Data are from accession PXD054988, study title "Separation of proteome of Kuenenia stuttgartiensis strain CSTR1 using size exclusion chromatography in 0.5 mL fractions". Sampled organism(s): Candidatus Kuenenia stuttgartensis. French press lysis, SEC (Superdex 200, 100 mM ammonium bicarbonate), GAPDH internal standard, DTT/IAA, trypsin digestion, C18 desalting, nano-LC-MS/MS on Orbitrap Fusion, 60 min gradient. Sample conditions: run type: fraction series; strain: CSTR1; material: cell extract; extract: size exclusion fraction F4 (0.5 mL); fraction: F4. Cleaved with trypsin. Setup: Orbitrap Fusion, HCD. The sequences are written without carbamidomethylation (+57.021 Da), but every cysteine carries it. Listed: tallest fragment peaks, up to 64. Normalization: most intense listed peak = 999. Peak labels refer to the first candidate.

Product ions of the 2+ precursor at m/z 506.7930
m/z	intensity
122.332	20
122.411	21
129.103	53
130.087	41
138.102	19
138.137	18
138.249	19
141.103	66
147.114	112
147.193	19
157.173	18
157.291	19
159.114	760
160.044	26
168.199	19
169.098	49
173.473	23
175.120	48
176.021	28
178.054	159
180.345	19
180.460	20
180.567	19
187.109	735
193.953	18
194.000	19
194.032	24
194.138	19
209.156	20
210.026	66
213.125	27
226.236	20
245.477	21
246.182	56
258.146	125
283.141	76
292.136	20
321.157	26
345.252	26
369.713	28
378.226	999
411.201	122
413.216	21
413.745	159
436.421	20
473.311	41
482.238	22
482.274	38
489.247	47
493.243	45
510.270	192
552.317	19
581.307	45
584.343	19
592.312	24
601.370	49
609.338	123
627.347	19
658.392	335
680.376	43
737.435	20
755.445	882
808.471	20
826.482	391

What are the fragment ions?
147.11 -> y(1) +K | 246.18 -> y(2) +V | 345.25 -> y(3) +V | 473.31 -> y(4) +Q | 601.37 -> y(5) +Q | 658.39 -> y(6) +G | 755.45 -> y(7) +P | 378.23 -> y(7)(2+) | 826.48 -> y(8) +A | 413.75 -> y(8)(2+) | 187.11 -> b(2) +SV | 258.15 -> b(3) +A | 129.10 -> y(1)-18 | 130.09 -> y(1)-17 | 584.34 -> y(5)-17 | 369.71 -> y(7)-17(2+) | 169.10 -> b(2)-18 | 159.11 -> a(2) | 283.14 -> internal PGQ | 411.20 -> internal PGQQ | 413.22 -> internal GQQV | 510.27 -> internal PGQQV | 609.34 -> internal PGQQVV

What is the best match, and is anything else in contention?
SVAPGQQVVK (99%)

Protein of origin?
Signal recognition particle protein (Ffh, Q1Q248, Kuenenia stuttgartiensis), residues 67 to 76.

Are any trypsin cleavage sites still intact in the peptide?
There are none.

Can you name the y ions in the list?
y1, y2, y3, y4, y5, y6, y7 and y8.

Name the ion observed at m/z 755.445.
m/z 755.445 = y(7); the last 7 residues (PGQQVVK), charge 1+.